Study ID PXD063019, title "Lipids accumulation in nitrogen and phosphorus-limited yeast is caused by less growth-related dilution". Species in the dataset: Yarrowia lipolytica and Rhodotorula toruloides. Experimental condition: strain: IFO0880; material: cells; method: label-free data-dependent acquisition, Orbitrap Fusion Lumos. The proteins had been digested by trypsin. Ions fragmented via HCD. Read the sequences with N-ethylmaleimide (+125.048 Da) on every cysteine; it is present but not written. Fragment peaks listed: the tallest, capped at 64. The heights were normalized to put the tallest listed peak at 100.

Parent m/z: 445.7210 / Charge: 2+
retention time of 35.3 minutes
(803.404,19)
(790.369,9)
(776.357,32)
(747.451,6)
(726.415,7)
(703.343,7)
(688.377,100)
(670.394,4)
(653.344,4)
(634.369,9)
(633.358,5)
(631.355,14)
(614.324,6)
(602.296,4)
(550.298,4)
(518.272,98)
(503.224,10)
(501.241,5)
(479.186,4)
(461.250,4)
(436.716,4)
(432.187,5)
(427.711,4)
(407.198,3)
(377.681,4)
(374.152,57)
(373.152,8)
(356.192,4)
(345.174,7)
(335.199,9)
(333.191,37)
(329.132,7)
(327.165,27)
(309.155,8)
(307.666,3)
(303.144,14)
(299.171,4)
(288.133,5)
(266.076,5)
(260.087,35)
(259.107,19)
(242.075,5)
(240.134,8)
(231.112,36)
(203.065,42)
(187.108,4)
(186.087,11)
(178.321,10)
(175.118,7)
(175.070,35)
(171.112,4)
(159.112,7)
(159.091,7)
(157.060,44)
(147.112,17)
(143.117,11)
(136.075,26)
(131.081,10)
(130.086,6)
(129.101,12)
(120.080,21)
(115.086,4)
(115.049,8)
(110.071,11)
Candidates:
1. SDGLGQWK, 99%
PTMs: none; Theoretical neutral mass: 889.4294 Da; Precursor mass error: -2.2 ppm; Intensity explained: 50%; Bond coverage: 7 of 7; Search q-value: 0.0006
Ion assignments:
147.112,y1 +K
333.191,y2 +W
461.250,y3 +Q
518.272,y4 +G
631.355,y5 +L
688.377,y6 +G
803.404,y7 +D
203.065,b2 +SD
260.087,b3 +G
129.101,y1-H2O
130.086,y1-NH3
501.241,y4-NH3
614.324,y5-NH3
307.666,y5-NH3²⁺
242.075,b3-H2O
175.070,a2
436.716,parent-H2O²⁺
143.117,internal-GL-CO
171.112,internal-GL
186.087,internal-GQ
299.171,internal-LGQ
356.192,internal-GLGQ
159.091,imm(W)